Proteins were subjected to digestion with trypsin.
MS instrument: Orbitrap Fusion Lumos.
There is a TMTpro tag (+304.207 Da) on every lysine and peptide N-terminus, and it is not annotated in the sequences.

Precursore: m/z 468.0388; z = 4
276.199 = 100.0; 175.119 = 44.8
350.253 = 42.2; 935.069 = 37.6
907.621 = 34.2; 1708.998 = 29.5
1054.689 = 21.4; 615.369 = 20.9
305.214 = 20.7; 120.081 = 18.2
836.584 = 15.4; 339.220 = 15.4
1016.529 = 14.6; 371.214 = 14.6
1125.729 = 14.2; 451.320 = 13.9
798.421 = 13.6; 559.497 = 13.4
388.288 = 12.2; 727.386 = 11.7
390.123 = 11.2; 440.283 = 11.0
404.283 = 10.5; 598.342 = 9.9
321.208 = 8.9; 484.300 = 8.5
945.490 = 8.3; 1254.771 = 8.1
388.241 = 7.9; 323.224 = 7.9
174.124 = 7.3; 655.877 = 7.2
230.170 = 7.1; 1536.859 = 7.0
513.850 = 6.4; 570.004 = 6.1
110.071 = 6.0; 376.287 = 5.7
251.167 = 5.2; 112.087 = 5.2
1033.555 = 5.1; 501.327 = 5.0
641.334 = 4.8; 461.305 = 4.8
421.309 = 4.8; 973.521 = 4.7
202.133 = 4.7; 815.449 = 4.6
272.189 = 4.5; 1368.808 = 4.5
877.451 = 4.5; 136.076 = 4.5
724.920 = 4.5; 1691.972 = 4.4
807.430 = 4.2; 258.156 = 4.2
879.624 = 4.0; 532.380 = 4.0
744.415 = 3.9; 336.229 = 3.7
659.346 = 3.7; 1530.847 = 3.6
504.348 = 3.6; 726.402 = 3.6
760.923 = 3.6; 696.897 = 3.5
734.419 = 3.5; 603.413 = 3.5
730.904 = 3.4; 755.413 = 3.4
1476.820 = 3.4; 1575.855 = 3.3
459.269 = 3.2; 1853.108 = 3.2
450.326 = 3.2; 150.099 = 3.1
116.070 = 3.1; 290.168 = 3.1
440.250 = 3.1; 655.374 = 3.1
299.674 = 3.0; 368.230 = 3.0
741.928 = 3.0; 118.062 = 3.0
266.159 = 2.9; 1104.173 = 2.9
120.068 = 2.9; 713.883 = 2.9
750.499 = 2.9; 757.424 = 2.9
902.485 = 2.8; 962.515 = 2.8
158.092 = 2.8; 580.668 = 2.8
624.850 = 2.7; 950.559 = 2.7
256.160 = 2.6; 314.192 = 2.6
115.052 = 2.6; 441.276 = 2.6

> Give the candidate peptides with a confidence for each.
VKAFAENLGRR
Chance of being right: 0.99
Alternatives: none in contention

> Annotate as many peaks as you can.
112.087	R-NH3 immonium
120.081	F immonium
158.092	y1-NH3
175.119	y1
251.167	y4^2+
299.674	y5-NH3^2+
305.214	whole tag
314.192	y2-NH3
371.214	y3-NH3
376.287	a1
388.241	y3
404.283	b1
484.300	y4-NH3
501.327	y4
598.342	y5-NH3
615.369	y5
724.920	y10-NH3^2+
726.402	y6-H2O
727.386	y6-NH3
744.415	y6
798.421	y7-NH3
815.449	y7
836.584	b2
879.624	a3
907.621	b3
935.069	prec^2+
945.490	y8-NH3
962.515	y8
1016.529	y9-NH3
1033.555	y9
1054.689	b4
1125.729	b5
1254.771	b6
1368.808	b7

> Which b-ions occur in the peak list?
b1, b2, b3, b4, b5, b6 and b7.

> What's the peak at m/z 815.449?
For m/z 815.449, the assignment is y7: the last 7 residues (AENLGRR), charge 1+.

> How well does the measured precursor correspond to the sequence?
Error +1.0 ppm vs. calculated m/z 468.0383.